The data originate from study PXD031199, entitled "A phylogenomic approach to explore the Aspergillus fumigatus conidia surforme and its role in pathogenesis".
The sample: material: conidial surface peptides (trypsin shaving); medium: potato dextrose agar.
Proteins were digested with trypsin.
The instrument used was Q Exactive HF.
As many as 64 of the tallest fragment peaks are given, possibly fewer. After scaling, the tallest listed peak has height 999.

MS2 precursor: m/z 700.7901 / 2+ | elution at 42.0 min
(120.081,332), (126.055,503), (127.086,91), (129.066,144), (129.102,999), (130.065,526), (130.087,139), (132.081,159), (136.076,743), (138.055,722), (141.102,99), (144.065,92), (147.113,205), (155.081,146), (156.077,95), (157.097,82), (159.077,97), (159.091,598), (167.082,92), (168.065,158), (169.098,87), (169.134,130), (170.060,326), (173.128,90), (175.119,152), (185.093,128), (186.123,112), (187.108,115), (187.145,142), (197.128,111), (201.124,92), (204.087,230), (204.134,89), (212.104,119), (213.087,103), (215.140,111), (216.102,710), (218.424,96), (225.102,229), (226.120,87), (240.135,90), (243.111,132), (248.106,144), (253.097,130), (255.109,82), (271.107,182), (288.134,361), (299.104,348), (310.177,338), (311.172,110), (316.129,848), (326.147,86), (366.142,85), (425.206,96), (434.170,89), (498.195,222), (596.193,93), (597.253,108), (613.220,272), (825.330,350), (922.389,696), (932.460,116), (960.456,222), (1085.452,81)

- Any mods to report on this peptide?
  Modifications to report: none.

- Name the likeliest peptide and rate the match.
  WEYPGGNGDDYK [99%]

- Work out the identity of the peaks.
  y1-18 at 129.102 | y1-17 at 130.087 | Y immonium at 136.076 | y1 at 147.113 | W immonium at 159.091 | int(PGG) at 212.104 | a2 at 288.134 | y2 at 310.177 | b2 at 316.129 | int(PGGN) at 326.147 | y3 at 425.206 | int(PGGNGD) at 498.195 | y5 at 597.253 | y8 at 825.330 | y9 at 922.389 | y10 at 1085.452

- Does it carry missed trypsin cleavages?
  No site was missed.

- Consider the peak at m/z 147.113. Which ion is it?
  m/z 147.113 is y1: the last residue (K), charge 1+.